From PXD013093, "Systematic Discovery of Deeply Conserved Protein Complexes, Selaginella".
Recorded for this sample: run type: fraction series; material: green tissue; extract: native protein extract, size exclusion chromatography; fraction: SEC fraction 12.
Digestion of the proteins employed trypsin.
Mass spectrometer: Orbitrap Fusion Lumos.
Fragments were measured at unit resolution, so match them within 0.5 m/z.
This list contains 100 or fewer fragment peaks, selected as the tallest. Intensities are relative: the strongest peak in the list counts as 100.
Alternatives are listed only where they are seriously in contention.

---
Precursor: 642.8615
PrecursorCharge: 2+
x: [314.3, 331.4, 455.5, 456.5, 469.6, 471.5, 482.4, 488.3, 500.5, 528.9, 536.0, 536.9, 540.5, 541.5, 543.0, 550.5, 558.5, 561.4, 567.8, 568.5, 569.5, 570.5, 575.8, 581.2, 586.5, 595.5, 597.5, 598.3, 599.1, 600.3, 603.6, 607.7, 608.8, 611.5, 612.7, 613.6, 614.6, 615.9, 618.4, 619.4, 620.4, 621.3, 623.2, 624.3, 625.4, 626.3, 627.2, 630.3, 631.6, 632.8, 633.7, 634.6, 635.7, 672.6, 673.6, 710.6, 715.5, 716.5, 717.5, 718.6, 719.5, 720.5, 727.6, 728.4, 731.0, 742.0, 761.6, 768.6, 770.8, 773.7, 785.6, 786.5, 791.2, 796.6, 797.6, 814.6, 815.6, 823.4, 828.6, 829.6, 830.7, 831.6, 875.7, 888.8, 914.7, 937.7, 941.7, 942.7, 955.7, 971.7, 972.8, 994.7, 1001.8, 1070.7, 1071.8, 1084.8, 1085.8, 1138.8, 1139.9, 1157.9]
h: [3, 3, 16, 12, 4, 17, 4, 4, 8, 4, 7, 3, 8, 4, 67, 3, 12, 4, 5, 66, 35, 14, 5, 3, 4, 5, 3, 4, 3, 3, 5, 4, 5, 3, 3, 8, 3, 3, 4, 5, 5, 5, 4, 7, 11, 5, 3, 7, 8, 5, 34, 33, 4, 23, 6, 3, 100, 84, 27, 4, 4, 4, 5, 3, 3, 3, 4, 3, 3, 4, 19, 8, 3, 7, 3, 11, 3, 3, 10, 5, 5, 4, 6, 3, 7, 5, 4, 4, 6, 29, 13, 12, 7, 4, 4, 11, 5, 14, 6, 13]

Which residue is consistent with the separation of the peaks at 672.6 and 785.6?
The interval measures 113.0 and matches leucine or isoleucine (L/I), residue mass 113.1.

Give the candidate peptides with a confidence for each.
1. SILGEINSPQVK [99%]

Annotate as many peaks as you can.
mz,ion
314.3,b3
471.5,y4
482.4,b5-H2O
500.5,b5
540.5,y5-H2O
543.0,y10²⁺
558.5,y5
595.5,b6-H2O
613.6,b6
614.6,b6 iso1
633.7,prec-H2O²⁺
672.6,y6
673.6,y6 iso1
727.6,b7
768.6,y7-NH3
785.6,y7
786.5,y7 iso1
796.6,b8-H2O
814.6,b8
815.6,b8 iso1
914.7,y8
971.7,y9
972.8,y9 iso1
1084.8,y10
1085.8,y10 iso1
1138.8,b11
1139.9,b11 iso1

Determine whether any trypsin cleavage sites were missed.
None present.

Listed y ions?
y4, y5, y6, y7, y8, y9 and y10.

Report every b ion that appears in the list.
b3, b5, b6, b7, b8 and b11.

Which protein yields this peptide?
Coatomer subunit alpha (SELMODRAFT_154977, D8SFK2), residues 483 to 494; it is shared, with other genes numbering 1.